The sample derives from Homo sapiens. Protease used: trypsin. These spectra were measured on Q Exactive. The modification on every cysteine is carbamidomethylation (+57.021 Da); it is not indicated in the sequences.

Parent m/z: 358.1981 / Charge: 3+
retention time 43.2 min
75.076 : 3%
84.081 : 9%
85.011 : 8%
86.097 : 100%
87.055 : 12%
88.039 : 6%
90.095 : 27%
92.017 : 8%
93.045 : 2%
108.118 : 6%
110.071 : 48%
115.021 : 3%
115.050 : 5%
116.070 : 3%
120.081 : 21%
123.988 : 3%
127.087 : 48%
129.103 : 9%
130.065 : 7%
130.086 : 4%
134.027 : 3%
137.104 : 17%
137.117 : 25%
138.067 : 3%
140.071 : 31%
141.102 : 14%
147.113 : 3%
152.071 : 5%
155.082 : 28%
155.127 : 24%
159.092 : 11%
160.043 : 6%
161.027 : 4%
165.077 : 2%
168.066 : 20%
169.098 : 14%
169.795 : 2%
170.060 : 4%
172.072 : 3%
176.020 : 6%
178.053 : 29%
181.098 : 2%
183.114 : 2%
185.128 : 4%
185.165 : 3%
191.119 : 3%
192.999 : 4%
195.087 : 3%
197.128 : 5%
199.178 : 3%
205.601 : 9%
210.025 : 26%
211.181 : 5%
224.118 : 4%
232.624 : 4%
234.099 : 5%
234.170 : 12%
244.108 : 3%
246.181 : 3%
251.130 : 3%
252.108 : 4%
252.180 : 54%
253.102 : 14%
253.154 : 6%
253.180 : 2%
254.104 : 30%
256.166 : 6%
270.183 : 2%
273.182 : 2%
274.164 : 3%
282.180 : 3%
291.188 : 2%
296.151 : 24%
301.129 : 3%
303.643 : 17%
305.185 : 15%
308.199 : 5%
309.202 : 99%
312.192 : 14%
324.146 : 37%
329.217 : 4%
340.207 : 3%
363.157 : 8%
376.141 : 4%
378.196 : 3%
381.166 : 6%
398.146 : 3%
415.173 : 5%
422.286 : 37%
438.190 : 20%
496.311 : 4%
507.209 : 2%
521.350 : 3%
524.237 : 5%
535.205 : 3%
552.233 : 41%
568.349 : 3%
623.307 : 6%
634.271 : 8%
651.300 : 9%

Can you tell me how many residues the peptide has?
It contains 10 residues.

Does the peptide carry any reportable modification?
Yes. Reportable: a heavy SILAC label on K10.

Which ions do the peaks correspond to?
155.127	y1+ +K(+8.01)
252.180	y2+ +P
309.202	y3+ +G
422.286	y4+ +L
521.350	y5+ +V
324.146	b2+ +HW
381.166	b3+ +G
438.190	b4+ +G
552.233	b5+ +N
651.300	b6+ +V
137.117	y1-H2O+
234.170	y2-H2O+
363.157	b3-H2O+
535.205	b5-NH3+
634.271	b6-NH3+
296.151	a2+
524.237	a5+
623.307	a6+
115.050	GG internal
127.087	GP-CO internal
155.082	GP internal
172.072	GN internal
244.108	WG internal
270.183	VLG internal
301.129	WGG internal
415.173	WGGN internal
86.097	Imm-L/I
87.055	Imm-N
110.071	Imm-H
159.092	Imm-W

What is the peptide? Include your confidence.
HWGGNVLGPK(+8.01)
Assignment confidence: 0.99
Other contenders: none in contention